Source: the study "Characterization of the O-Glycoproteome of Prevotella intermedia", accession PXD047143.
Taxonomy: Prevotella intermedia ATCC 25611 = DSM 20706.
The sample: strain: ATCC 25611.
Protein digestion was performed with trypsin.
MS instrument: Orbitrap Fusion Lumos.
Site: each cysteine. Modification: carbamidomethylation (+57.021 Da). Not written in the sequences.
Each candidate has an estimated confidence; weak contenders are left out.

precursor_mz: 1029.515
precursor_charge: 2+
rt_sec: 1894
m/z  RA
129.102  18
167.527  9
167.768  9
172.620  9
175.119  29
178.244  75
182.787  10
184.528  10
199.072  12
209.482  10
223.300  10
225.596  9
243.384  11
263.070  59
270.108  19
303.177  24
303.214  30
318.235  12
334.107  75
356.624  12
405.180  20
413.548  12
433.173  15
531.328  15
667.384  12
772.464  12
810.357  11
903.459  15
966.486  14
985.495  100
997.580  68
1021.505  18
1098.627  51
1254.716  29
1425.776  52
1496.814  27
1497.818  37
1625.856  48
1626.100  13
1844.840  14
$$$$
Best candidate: DM(ox)AVEAGNGVTPQQLVEKR
Confidence: very high
Mods: oxidation on M2
Chemical formula: C85H144N26O31S
Calculated monoisotopic mass: 2057.0212 Da
Explained intensity: 58%
Backbone bonds with an ion: 12 of 18
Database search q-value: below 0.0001
Neutral mass: 2057.015 Da
Residues the ladder does not order: D1-M2, G7-N8, G9-V10, P12-Q13, Q14-L15, V16-E17
Ion assignments:
175.12 y1
199.07 b2-CH4SO
263.07 b2
270.11 b3-CH4SO
303.21 y2
334.11 b3
405.18 a4
433.17 b4
531.33 y4
772.46 y6
997.58 y8
1098.63 y9
1254.72 y11
1425.78 y13
1496.81 y14
1497.82 y14 13C
1625.86 y15